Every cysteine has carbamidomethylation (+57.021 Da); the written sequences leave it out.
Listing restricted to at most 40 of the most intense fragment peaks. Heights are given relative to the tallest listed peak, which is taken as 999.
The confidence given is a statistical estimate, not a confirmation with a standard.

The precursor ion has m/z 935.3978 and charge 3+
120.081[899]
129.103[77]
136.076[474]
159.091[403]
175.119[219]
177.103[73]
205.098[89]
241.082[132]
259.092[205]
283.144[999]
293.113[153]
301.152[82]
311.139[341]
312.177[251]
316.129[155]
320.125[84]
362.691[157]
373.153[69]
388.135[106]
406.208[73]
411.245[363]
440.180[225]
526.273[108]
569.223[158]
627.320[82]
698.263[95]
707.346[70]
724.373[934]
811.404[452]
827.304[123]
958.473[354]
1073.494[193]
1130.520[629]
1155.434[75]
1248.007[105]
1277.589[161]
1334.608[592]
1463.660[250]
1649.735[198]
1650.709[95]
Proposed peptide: FYEEEEN[Deamidated]GGVWEGFGDFSPTDVHR
Match confidence: high
Modified residues: deamidation on N7
Precursor mass error: +1.5 ppm
Observed mass: 2803.172 Da
Identified fragments:
175.12	y1
312.18	y2
411.25	y3
526.27	y4
627.32	y5
724.37	y6
362.69	y6²⁺
811.40	y7
406.21	y7²⁺
958.47	y8
1073.49	y9
1130.52	y10
1277.59	y11
1334.61	y12
1463.66	y13
1649.74	y14
311.14	b2
440.18	b3
569.22	b4
698.26	b5
827.30	b6
707.35	y6-NH3
283.14	a2
177.10	internal-GF-CO
205.10	internal-GF
241.08	internal-EE-H2O
259.09	internal-EE
293.11	internal-YE
316.13	internal-WE
320.13	internal-FGD
373.15	internal-WEG
388.14	internal-EEE
120.08	immonium F
136.08	immonium Y
159.09	immonium W

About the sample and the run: The material is from Homo sapiens. Sample conditions: clinical group: histologically normal; time: adult; material: urinary bladder; extract: basic reversed-phase peptide fractionation; method: basic reversed-phase fractionation, LTQ Orbitrap Elite; fraction: 08. The protein sample was treated with trypsin for digestion. Spectra were acquired by HCD fragmentation.